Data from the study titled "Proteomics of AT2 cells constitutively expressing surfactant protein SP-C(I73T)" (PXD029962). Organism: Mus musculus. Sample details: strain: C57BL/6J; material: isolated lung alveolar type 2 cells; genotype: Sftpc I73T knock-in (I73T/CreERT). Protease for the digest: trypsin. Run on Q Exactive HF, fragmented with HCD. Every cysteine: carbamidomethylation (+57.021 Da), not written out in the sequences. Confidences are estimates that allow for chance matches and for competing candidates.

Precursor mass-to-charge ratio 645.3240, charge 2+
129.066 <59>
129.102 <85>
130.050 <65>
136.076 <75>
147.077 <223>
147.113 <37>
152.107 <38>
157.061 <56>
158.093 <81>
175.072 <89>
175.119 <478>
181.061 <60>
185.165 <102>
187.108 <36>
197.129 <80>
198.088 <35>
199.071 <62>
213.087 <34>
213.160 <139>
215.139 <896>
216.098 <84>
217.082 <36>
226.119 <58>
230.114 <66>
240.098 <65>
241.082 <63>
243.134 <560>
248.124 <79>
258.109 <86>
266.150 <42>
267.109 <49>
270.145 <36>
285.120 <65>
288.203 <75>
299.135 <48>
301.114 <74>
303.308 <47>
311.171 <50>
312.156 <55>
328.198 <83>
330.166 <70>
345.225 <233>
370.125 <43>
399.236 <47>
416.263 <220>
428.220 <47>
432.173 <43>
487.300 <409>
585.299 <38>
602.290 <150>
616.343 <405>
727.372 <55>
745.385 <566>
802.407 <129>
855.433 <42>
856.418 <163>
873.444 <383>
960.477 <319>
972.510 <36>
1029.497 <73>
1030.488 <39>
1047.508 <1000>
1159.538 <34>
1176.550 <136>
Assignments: y1 +R (175.119), y2 +L (288.203), y3 +G (345.225), y4 +A (416.263), y5 +A (487.300), y6 +E (616.343), y7 +E (745.385), y8 +Q (873.444), y9 +S (960.477), y10 +S (1047.508), y11 +E (1176.550), b2 +LE (243.134), b3 +S (330.166), y1-NH3 (158.093), y3-NH3 (328.198), y4-NH3 (399.236), y7-H2O (727.372), y8-H2O (855.433), y8-NH3 (856.418), y8-H2O 2+ (428.220), y10-H2O (1029.497), y10-NH3 (1030.488), b3-H2O (312.156), a2 (215.139), internal-AG (129.066), internal-SS-CO (147.077), internal-SS-H2O (157.061), internal-SS (175.072), internal-SQ-H2O (198.088), internal-ES-H2O (199.071), internal-SQ (216.098), internal-ES (217.082), internal-QE-CO (230.114), internal-QE-H2O (240.098), internal-QE (258.109), internal-ESSQ (432.173)
Putative peptide: LESSQEEAAGLR
Match confidence: very high, 99%
Chemical formula: C52H88N16O22
Intensity explained: 80%
Bond coverage: 11 of 11
Protein match: Ciliary rootlet coiled-coil protein 2 (Crocc2, F6XLV1)
Taxon: Mus musculus
Precursor neutral mass: 1288.633 Da
Residues whose order the peaks leave open: none